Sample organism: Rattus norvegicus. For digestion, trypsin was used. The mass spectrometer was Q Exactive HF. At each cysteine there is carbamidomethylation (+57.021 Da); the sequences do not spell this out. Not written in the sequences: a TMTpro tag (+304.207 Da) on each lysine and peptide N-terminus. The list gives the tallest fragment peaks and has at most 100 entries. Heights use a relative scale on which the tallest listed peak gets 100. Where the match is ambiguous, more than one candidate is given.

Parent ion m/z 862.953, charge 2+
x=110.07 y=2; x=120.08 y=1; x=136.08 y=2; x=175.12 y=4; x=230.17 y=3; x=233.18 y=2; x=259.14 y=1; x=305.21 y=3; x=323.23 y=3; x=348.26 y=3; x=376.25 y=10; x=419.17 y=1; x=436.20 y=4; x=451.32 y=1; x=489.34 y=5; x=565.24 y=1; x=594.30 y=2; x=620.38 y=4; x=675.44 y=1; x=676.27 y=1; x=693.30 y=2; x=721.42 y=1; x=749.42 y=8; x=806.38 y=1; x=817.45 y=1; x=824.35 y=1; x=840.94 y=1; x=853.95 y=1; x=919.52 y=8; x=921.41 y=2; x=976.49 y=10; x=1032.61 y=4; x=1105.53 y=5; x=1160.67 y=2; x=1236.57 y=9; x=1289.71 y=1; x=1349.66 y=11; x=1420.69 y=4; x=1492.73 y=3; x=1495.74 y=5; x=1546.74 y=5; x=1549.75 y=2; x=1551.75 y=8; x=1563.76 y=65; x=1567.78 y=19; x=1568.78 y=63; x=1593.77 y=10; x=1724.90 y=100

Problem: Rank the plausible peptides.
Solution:
* ALMELGIQECTR: very strong

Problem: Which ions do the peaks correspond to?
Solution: {"y1": 175.12, "y2-NH3": 259.14, "tag ion": 305.21, "a1": 348.26, "b1": 376.25, "y3-NH3": 419.17, "y3": 436.20, "b2": 489.34, "y4": 565.24, "b3": 620.38, "y5-NH3": 676.27, "y5": 693.30, "a4": 721.42, "b4": 749.42, "y6": 806.38, "prec-H2O 2+": 853.95, "b6": 919.52, "y8": 976.49, "b7": 1032.61, "y9": 1105.53, "b8": 1160.67, "y10": 1236.57, "b9": 1289.71, "y11": 1349.66, "prec": 1724.90}

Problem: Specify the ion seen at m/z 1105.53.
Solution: mz=1105.53; ion=y9; description=the last 9 residues (ELGIQECTR), charge 1+

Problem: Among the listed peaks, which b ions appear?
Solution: b1, b2, b3, b4, b6, b7, b8 and b9.

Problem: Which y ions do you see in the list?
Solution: y1, y3, y4, y5, y6, y8, y9, y10 and y11.

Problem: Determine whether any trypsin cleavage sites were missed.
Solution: No missed cleavages.